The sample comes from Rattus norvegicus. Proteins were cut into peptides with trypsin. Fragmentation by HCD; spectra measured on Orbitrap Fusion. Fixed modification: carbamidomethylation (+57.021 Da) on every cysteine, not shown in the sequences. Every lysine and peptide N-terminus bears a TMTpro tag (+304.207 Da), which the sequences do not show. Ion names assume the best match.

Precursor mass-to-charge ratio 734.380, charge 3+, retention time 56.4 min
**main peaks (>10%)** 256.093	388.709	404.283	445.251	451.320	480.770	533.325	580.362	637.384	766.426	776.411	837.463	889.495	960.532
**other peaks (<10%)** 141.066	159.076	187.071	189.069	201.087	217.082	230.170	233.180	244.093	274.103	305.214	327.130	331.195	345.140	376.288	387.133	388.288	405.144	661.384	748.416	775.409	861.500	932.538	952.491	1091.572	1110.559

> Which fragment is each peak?
451.320 y1+ +K
580.362 y2+ +E
637.384 y3+ +G
766.426 y4+ +E
837.463 y5+ +A
952.491 y6+ +D
1110.559 y8+ +GT
404.283 b1+ +V
533.325 b2+ +E
661.384 b3+ +Q
776.411 b4+ +D
889.495 b5+ +L
960.532 b6+ +A
1091.572 b7+ +M
748.416 y4-H2O+
376.288 a1+
861.500 a5+
932.538 a6+
141.066 int. GT-H2O
159.076 int. GT
187.071 int. DA
189.069 int. MG
201.087 int. AE
217.082 int. TD
244.093 int. QD
256.093 int. GTD-H2O
274.103 int. GTD
345.140 int. GTDA
405.144 int. MGTD
305.214 tag ion

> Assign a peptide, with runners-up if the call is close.
VEQDLAMGTDAEGEK, probability 99%